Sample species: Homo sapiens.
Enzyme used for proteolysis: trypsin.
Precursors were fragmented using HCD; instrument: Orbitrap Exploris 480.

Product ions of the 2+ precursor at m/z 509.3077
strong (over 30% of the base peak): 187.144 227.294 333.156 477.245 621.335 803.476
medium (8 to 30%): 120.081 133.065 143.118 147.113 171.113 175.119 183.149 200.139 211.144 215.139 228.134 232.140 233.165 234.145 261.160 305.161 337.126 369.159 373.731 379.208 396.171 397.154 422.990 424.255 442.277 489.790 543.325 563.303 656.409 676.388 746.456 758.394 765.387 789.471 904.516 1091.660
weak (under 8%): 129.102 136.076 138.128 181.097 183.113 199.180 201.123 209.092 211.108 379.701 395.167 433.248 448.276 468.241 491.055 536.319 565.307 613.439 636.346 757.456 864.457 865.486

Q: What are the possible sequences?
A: TLFITGLPR [almost certain, 99%]

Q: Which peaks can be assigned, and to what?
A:
175.119 y1
442.277 y4
543.325 y5
656.409 y6
803.476 y7
215.139 b2
187.144 a2
120.081 imm F